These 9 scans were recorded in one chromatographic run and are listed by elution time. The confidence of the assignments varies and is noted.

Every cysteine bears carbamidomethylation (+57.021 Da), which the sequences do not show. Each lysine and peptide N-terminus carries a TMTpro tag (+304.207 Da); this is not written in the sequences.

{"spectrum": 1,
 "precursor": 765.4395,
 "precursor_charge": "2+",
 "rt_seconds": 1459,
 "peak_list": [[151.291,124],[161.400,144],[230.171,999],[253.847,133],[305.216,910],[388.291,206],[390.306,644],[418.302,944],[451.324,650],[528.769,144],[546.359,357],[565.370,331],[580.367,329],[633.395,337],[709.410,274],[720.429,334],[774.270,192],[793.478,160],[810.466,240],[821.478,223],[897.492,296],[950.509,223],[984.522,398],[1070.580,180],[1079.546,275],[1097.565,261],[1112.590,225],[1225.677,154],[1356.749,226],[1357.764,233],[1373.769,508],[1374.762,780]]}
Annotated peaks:
| m/z | ion |
|---|---|
| 305.216 | intact tag |
| 390.306 | a1 |
| 418.302 | b1 |
| 451.324 | y1 |
| 546.359 | b2 |
| 580.367 | y2 |
| 633.395 | b3 |
| 709.410 | y3 |
| 720.429 | b4 |
| 793.478 | a5 |
| 810.466 | y4 |
| 821.478 | b5 |
| 897.492 | y5 |
| 950.509 | b6 |
| 984.522 | y6 |
| 1112.590 | y7 |
Peptide call: IQSSTEEK (prob. 0.99)
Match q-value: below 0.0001
Protein's organism: Mus musculus
Neutral mass: 1528.864 Da

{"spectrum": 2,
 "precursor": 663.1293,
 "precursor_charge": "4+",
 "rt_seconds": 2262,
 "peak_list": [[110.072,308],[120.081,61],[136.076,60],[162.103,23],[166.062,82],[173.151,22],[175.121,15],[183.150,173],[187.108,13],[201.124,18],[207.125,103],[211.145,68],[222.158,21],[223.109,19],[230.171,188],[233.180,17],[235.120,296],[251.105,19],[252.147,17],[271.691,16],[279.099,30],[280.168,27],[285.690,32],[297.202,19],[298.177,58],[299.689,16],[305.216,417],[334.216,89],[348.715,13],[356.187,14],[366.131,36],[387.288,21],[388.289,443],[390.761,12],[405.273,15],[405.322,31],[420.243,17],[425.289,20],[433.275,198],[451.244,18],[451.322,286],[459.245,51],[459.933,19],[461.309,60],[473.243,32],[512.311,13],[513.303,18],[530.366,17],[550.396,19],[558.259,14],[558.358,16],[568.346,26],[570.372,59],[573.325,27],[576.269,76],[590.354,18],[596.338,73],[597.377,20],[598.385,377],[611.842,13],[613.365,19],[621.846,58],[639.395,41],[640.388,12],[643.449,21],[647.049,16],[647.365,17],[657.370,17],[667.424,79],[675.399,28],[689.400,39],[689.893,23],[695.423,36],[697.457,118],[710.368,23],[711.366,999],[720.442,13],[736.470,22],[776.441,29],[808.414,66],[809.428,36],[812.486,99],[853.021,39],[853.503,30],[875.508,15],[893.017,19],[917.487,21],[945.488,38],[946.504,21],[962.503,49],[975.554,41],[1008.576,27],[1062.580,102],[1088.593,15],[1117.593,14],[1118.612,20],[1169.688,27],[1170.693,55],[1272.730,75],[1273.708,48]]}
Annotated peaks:
| m/z | ion |
|---|---|
| 110.072 | imm. H |
| 120.081 | imm. F |
| 136.076 | imm. Y |
| 183.150 | internal PI-CO |
| 201.124 | internal IS |
| 207.125 | internal PH-CO |
| 211.145 | internal PI |
| 223.109 | internal SY-CO |
| 235.120 | internal PH |
| 251.105 | internal SY |
| 279.099 | internal YD |
| 280.168 | internal PIS-H2O |
| 298.177 | internal PIS |
| 305.216 | intact tag |
| 366.131 | internal SYD |
| 405.273 | a1 |
| 433.275 | b1 |
| 451.322 | y1 |
| 459.933 | b6^3 |
| 473.243 | b5^2 |
| 530.366 | internal KP |
| 568.346 | a2 |
| 570.372 | internal HK |
| 576.269 | internal PISYD |
| 596.338 | b2 |
| 598.385 | y2 |
| 643.449 | internal KPI |
| 647.049 | y11^3 |
| 667.424 | internal PHK |
| 689.400 | b6^2 |
| 697.457 | y3 |
| 711.366 | b3 |
| 808.414 | b4 |
| 812.486 | y4 |
| 853.021 | y9^2 |
| 917.487 | a5 |
| 945.488 | b5 |
| 975.554 | y5 |
| 1062.580 | y6 |
| 1272.730 | y8 |
Peptide call: QYDPHKPISYDVFK (prob. 0.99)
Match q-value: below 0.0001
Protein's organism: Mus musculus
Neutral mass: 2648.488 Da

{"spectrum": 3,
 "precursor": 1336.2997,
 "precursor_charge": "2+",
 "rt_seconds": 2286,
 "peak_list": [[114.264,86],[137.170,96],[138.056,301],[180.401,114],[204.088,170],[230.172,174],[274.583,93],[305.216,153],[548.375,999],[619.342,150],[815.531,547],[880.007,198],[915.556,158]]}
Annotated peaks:
| m/z | ion |
|---|---|
| 305.216 | intact tag |
| 548.375 | y2 |
| 619.342 | b3 |
| 815.531 | y5 |
Peptide call: GQEPLKDQGPVVPGLPK (prob. 0.60)
Neutral mass: 2670.585 Da

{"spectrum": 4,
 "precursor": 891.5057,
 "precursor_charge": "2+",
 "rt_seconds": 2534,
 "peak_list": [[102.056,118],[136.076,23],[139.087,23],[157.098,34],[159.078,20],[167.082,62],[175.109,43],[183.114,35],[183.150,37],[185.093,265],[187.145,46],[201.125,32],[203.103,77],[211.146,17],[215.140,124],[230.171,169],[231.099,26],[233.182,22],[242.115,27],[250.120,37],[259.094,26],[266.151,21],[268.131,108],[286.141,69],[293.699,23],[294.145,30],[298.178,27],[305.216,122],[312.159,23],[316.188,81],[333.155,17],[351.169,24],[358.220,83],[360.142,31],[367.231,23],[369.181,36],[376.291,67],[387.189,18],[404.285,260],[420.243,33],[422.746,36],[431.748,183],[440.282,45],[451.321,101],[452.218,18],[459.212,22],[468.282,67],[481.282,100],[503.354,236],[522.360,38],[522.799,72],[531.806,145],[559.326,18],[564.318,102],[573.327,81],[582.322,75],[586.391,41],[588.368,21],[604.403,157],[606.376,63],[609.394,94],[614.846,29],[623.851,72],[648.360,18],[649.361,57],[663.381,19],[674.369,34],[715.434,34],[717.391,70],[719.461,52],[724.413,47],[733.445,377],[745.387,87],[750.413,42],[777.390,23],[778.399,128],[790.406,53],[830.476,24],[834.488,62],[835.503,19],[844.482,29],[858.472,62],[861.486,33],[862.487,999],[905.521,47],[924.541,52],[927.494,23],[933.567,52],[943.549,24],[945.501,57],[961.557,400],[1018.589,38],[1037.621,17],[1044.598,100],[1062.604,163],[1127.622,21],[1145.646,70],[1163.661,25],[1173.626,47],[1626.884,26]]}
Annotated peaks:
| m/z | ion |
|---|---|
| 136.076 | imm. Y |
| 305.216 | intact tag |
| 440.282 | a1 |
| 451.321 | y1 |
| 468.282 | b1 |
| 522.360 | y2 |
| 564.318 | b2-H2O |
| 582.322 | b2 |
| 609.394 | y3 |
| 649.361 | y9-NH3^2 |
| 717.391 | a3 |
| 724.413 | y4 |
| 745.387 | b3 |
| 830.476 | a4 |
| 858.472 | b4 |
| 924.541 | y6 |
| 927.494 | b5-H2O |
| 945.501 | b5 |
| 1037.621 | y7 |
| 1173.626 | b7 |
Peptide call: YNYLSLDSAK (prob. 0.90)
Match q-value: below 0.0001
Protein's organism: Mus musculus
Neutral mass: 1780.997 Da

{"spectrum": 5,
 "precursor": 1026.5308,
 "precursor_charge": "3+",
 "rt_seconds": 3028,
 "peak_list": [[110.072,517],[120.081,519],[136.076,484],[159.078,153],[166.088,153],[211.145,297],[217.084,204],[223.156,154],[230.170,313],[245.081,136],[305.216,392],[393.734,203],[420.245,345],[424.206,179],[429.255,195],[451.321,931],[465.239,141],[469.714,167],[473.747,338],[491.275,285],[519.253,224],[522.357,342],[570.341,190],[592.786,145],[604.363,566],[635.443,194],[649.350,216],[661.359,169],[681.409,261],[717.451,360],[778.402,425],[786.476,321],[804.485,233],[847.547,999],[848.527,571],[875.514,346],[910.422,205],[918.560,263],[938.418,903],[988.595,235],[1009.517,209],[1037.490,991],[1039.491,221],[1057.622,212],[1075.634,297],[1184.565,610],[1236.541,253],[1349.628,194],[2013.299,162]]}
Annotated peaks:
| m/z | ion |
|---|---|
| 120.081 | imm. F |
| 136.076 | imm. Y |
| 305.216 | intact tag |
| 451.321 | y1 |
| 522.357 | y2 |
| 635.443 | y3 |
| 649.350 | b4 |
| 778.402 | b5 |
| 918.560 | y6 |
| 938.418 | b6 |
| 1037.490 | b7 |
| 1184.565 | b8 |
Peptide call: AGSEECVFYTDEVASPLAPDLAK (prob. 0.90)
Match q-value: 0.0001
Protein's organism: Mus musculus
Neutral mass: 3076.571 Da

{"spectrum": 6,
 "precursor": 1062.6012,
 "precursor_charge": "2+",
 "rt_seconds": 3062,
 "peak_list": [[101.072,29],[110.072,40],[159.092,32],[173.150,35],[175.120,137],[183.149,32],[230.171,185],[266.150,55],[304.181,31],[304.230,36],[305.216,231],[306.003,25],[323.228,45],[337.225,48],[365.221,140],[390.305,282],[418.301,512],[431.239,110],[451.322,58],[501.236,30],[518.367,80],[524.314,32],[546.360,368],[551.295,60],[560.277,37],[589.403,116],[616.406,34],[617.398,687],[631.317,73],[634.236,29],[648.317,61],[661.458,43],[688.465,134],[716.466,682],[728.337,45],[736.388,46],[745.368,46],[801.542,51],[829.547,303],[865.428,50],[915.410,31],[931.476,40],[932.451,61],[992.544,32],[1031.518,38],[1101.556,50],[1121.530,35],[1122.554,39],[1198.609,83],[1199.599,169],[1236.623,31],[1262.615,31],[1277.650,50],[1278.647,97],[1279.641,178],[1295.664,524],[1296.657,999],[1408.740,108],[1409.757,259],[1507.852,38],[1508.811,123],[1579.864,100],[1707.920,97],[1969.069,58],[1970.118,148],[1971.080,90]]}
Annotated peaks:
| m/z | ion |
|---|---|
| 101.072 | imm. Q |
| 159.092 | imm. W |
| 175.120 | y1 |
| 266.150 | internal PPA |
| 305.216 | intact tag |
| 365.221 | internal PPAV |
| 390.305 | a1 |
| 418.301 | b1 |
| 431.239 | y3 |
| 518.367 | a2 |
| 546.360 | b2 |
| 560.277 | y4 |
| 589.403 | a3 |
| 617.398 | b3 |
| 631.317 | y5 |
| 716.466 | b4 |
| 728.337 | y6-NH3 |
| 745.368 | y6 |
| 829.547 | b5 |
| 1101.556 | y9 |
| 1198.609 | y10 |
| 1277.650 | y11-H2O |
| 1278.647 | y11-NH3 |
| 1295.664 | y11 |
| 1408.740 | y12 |
Peptide call: LQAVLPPAVWNAEQQR (prob. 0.99)
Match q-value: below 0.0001
Protein's organism: Mus musculus
Neutral mass: 2123.188 Da

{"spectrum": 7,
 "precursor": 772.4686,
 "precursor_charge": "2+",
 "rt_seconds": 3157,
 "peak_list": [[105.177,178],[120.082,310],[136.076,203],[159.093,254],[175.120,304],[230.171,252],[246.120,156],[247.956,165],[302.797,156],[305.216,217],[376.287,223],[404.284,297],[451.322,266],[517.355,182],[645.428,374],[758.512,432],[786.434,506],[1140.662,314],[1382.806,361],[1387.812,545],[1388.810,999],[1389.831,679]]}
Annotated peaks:
| m/z | ion |
|---|---|
| 159.093 | imm. W |
| 175.120 | y1 |
| 305.216 | intact tag |
| 376.287 | a1 |
| 404.284 | b1 |
| 645.428 | b3 |
| 758.512 | b4 |
| 786.434 | y6 |
| 1140.662 | y9 |
Peptide call: VLQIPLWSQR (prob. 0.90)
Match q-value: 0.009
Protein's organism: Mus musculus
Neutral mass: 1542.923 Da

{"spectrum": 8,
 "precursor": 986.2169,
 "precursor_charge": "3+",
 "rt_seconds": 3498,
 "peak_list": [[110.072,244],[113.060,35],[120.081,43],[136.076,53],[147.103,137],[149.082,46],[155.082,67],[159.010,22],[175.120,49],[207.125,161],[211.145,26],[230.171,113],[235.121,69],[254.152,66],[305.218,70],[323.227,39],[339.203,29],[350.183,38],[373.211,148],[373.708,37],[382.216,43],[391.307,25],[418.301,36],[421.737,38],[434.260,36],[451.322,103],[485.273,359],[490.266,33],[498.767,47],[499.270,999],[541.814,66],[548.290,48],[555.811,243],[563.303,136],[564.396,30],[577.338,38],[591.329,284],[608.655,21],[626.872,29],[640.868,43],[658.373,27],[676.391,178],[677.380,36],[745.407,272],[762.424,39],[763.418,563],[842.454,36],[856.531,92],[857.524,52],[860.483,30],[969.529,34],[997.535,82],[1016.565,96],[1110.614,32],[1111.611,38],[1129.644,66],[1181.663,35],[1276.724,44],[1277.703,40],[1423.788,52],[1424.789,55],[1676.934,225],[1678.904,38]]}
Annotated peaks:
| m/z | ion |
|---|---|
| 110.072 | imm. H |
| 120.081 | imm. F |
| 155.082 | internal PG |
| 175.120 | y1 |
| 207.125 | internal PH-CO |
| 211.145 | internal PL |
| 235.121 | internal PH |
| 254.152 | internal VPG |
| 305.218 | intact tag |
| 434.260 | b1 |
| 490.266 | b6-H2O^2 |
| 499.270 | b6^2 |
| 548.290 | internal PGVFF |
| 555.811 | b7^2 |
| 563.303 | b2 |
| 591.329 | b8^2 |
| 640.868 | b9^2 |
| 658.373 | b3-H2O |
| 676.391 | b3 |
| 745.407 | b4-H2O |
| 763.418 | b4 |
| 842.454 | b5-H2O |
| 856.531 | y8 |
| 860.483 | b5 |
| 997.535 | b6 |
| 1016.565 | y9 |
| 1110.614 | b7 |
| 1111.611 | b7 isotope |
| 1129.644 | y10 |
| 1181.663 | b8 |
| 1276.724 | y11 |
| 1423.788 | y12 |
| 1424.789 | y12 isotope |
| 1676.934 | y15 |
Peptide call: EEISPHLAVPGVFFICPLTGVTLR (prob. 0.99)
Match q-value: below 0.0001
Protein's organism: Mus musculus
Neutral mass: 2955.629 Da

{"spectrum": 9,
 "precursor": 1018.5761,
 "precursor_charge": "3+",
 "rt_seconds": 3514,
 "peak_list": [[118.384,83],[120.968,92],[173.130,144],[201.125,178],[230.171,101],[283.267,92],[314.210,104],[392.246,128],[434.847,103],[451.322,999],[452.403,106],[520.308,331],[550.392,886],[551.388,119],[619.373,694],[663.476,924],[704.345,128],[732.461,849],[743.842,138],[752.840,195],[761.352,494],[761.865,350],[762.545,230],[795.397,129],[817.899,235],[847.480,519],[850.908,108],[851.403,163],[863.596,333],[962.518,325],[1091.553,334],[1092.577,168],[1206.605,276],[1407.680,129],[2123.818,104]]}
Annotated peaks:
| m/z | ion |
|---|---|
| 173.130 | internal TV-CO |
| 201.125 | internal TV |
| 314.210 | internal ITV |
| 392.246 | b1 |
| 451.322 | y1 |
| 520.308 | b2 |
| 550.392 | y2 |
| 619.373 | b3 |
| 663.476 | y3 |
| 732.461 | b4 |
| 762.545 | y4 |
| 847.480 | b5 |
| 863.596 | y5 |
| 962.518 | b6 |
| 1091.553 | b7 |
| 1206.605 | b8 |
| 1407.680 | b10 |
Peptide call: SQVLDDEDSNNITVGSLVTVLVK (prob. 0.99)
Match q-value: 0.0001
Protein's organism: Mus musculus
Neutral mass: 3052.706 Da

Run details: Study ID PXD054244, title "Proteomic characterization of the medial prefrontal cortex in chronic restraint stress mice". Organism(s): Mus musculus. Sample details: material: medial prefrontal cortex. Digestion: trypsin. Instrument of acquisition: Orbitrap Fusion Lumos.